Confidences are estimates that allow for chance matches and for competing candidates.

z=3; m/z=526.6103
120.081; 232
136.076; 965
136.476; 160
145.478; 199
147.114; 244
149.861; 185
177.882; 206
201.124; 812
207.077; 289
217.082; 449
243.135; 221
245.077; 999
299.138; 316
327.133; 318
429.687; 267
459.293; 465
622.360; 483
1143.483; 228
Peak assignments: Y immonium (136.08); y(1) (147.11); a(2) (217.08); int(EI) (243.14); b(2) (245.08); y(5) (459.29); y(6) (622.36)
Proposed peptides:
#1 DEITAAINQYGGVVK [90%]
Elemental formula: C69H112N18O24; Theoretical neutral mass: 1576.8097 Da; Bond coverage: 4 of 14; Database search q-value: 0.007; Species: Trichoplusia ni; Residues whose order the peaks leave open: D1-E2, I3-Q9, G11-V14

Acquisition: Species listed for the study: Spodoptera frugiperda and Trichoplusia ni. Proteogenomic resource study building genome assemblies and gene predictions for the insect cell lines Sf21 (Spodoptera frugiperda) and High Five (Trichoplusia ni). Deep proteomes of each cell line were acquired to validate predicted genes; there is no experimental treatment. Sample details: strain: High Five; material: cells; extract: tryptic peptides, high pH reversed-phase prefractionated; method: MaxQuant Andromeda peak list, HCD FTMS. Digestion: trypsin. Where isotope peaks gave a fragment's charge, it was converted to its singly charged m/z.